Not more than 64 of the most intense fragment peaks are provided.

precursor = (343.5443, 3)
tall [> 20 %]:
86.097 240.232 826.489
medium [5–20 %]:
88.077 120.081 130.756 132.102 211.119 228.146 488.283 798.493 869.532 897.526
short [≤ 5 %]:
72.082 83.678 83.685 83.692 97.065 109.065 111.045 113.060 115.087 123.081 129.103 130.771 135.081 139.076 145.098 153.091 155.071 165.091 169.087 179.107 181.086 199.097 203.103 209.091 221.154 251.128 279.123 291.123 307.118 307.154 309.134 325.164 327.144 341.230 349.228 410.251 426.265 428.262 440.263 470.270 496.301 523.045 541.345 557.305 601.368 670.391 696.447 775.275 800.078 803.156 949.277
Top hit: ARISLREAL
Est. probability: 0.99
Modifications: none | Error: -2.7 ppm | Matched intensity: 57% | Bond coverage: 7 of 8 | Source protein: DnaJ homolog subfamily B member 1 (DNAJB1, P25685) | Protein positions: 258-266 | Protein's organism: Homo sapiens
Fragment matches:
- immonium L/I, 86.097
- b(7), 826.489
- y(1), 132.102
- a(8), 869.532
- b(8), 897.526
- a(7), 798.493
- b(2)-17, 211.119
- y(4), 488.283
- b(2), 228.146
- b(4), 428.262
- y(5), 601.368
- b(6)^2+, 349.228
- b(4)-18, 410.251
- b(3), 341.230
- y(6)-18, 670.391
- y(4)-18, 470.270
- b(5), 541.345
- b(8)-18^2+, 440.263

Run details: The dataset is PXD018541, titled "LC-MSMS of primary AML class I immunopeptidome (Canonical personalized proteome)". Sampled organism(s): Homo sapiens. Sample conditions: material: leukemic blasts; clinical group: acute myeloid leukemia; extract: MHC class I peptides. Undigested sample; no protease applied. The instrument in this experiment was Q Exactive HF.